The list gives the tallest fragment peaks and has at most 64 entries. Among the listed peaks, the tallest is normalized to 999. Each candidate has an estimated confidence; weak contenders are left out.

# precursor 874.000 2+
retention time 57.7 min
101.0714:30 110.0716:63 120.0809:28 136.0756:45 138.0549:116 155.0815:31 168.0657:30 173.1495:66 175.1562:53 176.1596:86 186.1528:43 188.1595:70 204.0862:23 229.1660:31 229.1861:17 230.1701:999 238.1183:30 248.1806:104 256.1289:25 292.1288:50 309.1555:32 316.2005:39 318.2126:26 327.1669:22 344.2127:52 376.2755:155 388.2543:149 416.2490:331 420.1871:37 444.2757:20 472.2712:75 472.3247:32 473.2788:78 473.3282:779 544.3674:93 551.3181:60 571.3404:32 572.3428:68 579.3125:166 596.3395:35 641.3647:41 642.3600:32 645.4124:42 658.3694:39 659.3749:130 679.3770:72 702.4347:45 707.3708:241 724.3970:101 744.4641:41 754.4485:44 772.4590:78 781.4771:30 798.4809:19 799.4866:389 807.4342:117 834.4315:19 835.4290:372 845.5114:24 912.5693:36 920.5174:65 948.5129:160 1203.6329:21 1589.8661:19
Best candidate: (tmt)-WYQQLPGTAPK(tmt), 99%
Mods: a TMT 6/10/11-plex tag on the N-terminus and a TMT 6/10/11-plex tag on K11; Monoisotopic mass: 1745.9870 Da; Intensity explained: 72%; Cleavages seen: 10 of 10; Precursor neutral mass: 1745.985 Da; Termini: one end was not made by the enzyme
Identified fragments: 376.28 = y1, 473.33 = y2, 544.37 = y3, 645.41 = y4, 702.43 = y5, 799.49 = y6, 912.57 = y7, 416.25 = b1, 579.31 = b2, 707.37 = b3, 835.43 = b4, 948.51 = b5, 1203.63 = b8, 781.48 = y6-H2O, 388.25 = a1, 551.32 = a2, 679.38 = a3, 807.43 = a4, 920.52 = a5, 155.08 = internal PG, 238.12 = internal PGT-H2O, 256.13 = internal PGT, 292.13 = internal YQ, 327.17 = internal PGTA, 420.19 = internal YQQ, 101.07 = immonium Q, 136.08 = immonium Y, 230.17 = whole tag

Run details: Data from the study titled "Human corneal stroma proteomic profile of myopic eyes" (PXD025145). Organism(s): Homo sapiens. Sample conditions: run type: fraction series; material: corneal stroma tissue (surgical lenticule); clinical group: myopia; tmt channels: low myopia (3 pools) and high myopia (3 pools); fraction: fraction 14. Digestion was done with trypsin. For these measurements the instrument was Q Exactive and fragmentation was done by HCD.